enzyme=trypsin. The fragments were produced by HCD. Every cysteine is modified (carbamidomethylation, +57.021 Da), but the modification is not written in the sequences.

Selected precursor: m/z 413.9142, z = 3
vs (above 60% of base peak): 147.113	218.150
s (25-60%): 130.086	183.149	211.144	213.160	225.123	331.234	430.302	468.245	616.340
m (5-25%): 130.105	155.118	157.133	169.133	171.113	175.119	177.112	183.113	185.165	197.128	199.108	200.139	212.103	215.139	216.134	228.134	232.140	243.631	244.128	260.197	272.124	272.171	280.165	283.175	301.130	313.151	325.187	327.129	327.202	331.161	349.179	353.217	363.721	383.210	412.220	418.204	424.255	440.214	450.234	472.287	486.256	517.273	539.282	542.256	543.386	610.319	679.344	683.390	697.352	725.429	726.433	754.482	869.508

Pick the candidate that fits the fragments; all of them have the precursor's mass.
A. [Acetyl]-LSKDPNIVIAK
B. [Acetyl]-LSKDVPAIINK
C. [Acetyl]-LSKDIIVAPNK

Candidate A. The b and y ions that match come to 11 for A, 5 for B and 5 for C.

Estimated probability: 0.99
Annotation: 218.150 [y2+], 147.113 [y1+], 130.086 [y1-NH3+], 331.234 [y3+], 430.302 [y4+], 213.160 [IV internal], 468.245 [b4-H2O+], 225.123 [b2-H2O+], 185.165 [IV-CO internal], 331.161 [SKD internal], 486.256 [b4+], 325.187 [PNI internal], 200.139 [y2-H2O+], 212.103 [PN internal], 216.134 [SK internal], 754.482 [y7+], 440.214 [DPNI internal], 424.255 [PNIV internal], 697.352 [b6+], 327.129 [DPN internal], 327.202 [NIV internal], 353.217 [b3-H2O+], 243.631 [b4++], 313.151 [SKD-H2O internal], 679.344 [b6-H2O+], 228.134 [NI internal], 349.179 [b6++], 215.139 [a2+], 543.386 [y5+], 244.128 [KD internal], 869.508 [y8+], 177.112 [b3-H2O++]